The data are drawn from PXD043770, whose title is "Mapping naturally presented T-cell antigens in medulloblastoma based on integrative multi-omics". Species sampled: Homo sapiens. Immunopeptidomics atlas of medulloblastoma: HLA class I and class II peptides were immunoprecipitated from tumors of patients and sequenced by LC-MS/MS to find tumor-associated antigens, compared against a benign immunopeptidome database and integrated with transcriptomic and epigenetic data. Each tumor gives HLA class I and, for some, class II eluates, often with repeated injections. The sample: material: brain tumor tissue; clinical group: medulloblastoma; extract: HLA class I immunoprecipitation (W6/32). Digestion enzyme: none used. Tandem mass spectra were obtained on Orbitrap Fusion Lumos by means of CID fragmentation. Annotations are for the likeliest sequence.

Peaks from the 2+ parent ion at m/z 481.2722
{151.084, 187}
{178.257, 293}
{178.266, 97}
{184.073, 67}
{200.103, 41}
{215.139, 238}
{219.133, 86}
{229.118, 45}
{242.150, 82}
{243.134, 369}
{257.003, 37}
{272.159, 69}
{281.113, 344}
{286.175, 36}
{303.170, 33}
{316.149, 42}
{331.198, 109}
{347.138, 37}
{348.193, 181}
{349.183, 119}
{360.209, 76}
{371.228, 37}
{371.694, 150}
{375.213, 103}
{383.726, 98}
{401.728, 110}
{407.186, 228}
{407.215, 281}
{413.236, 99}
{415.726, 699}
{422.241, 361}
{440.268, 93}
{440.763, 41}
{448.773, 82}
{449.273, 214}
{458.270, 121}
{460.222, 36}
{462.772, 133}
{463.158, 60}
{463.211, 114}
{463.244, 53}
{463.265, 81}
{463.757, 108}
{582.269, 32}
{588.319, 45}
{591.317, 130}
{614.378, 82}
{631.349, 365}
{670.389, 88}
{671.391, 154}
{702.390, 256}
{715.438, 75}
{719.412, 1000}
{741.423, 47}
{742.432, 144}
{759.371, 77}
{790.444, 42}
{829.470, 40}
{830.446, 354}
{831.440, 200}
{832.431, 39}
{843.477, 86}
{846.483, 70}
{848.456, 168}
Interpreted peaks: [(200.10, "internal AQ"), (215.14, "a2"), (242.15, "y2-H2O"), (243.13, "b2"), (331.20, "y3"), (347.14, "internal M(+15.99)AQ"), (360.21, "y6++"), (371.23, "b3"), (407.22, "b7-NH3++"), (415.73, "b7++"), (449.27, "parent-CH4SO++"), (460.22, "y4-H2O"), (591.32, "y5"), (631.35, "b5"), (702.39, "b6"), (719.41, "y6"), (830.45, "b7"), (848.46, "y7")]
Top hit: IEKIM(+15.99)AQI
Est. probability: 99%
Precursor error: -1.6 ppm
Cleavages seen: 6 of 7